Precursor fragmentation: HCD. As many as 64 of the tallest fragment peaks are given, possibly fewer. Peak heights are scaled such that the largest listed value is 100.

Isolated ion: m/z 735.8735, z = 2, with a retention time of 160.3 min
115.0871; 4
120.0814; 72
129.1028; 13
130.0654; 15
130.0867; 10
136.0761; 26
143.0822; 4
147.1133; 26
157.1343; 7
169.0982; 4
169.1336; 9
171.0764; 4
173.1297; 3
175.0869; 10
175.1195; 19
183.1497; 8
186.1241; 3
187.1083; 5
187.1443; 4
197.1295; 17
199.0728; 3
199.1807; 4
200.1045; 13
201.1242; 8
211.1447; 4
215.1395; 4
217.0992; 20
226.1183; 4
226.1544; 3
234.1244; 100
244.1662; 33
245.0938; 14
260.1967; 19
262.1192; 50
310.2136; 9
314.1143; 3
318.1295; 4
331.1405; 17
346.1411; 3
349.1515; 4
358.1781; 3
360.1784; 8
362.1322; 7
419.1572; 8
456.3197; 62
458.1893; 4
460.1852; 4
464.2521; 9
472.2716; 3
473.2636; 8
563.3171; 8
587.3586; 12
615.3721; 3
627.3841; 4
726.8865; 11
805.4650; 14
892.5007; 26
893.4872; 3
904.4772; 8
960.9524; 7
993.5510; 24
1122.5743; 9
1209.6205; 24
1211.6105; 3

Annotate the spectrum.
m/z 147.1133: y1+ +K
m/z 260.1967: y2+ +L
m/z 456.3197: y4+ +PV
m/z 587.3586: y5+ +M
m/z 805.4650: y7+ +AF
m/z 892.5007: y8+ +S
m/z 993.5510: y9+ +T
m/z 1209.6205: y11+ +SE
m/z 262.1192: b2+ +NF
m/z 349.1515: b3+ +S
m/z 129.1028: y1-H2O+
m/z 130.0867: y1-NH3+
m/z 245.0938: b2-NH3+
m/z 331.1405: b3-H2O+
m/z 460.1852: b4-H2O+
m/z 234.1244: a2+
m/z 169.1336: internal PV-CO
m/z 197.1295: internal PV
m/z 310.2136: internal PVL
m/z 318.1295: internal SET
m/z 120.0814: immonium F

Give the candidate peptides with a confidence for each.
NFSETSAFMPVLK (99%)

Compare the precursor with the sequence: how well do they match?
A theoretical m/z of 735.8685 puts the error at +6.8 ppm.